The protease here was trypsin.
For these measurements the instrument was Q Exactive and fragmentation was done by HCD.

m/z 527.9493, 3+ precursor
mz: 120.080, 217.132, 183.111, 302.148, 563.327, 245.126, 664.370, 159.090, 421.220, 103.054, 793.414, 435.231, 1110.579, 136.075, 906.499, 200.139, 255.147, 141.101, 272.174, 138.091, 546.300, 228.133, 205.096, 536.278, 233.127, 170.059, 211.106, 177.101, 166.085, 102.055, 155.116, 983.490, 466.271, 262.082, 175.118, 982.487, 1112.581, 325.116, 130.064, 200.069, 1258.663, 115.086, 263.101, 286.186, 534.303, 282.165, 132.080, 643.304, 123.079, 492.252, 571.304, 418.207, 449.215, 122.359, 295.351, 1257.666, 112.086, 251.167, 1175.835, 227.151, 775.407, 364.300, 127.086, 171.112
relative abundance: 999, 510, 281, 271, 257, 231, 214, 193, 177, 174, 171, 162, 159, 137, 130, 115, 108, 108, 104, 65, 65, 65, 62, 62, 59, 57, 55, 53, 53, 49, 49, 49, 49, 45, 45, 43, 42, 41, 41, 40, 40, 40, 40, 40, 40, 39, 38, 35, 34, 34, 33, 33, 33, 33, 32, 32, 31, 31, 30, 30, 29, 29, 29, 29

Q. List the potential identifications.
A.
- INPFGFIETPYRK - high

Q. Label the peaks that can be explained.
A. 102.055: immonium E; 112.086: immonium R-NH3; 120.080: immonium F; 136.075: immonium Y; 200.139: a2; 211.106: b2-NH3; 228.133: b2; 282.165: y4^2; 286.186: y2-NH3; 302.148: internal PFG; 449.215: internal PFGF; 466.271: y3; 546.300: y4-NH3; 563.327: y4; 664.370: y5; 775.407: y6-H2O; 793.414: y6; 906.499: y7; 1110.579: y9; 1257.666: y10; 1258.663: y10 isotope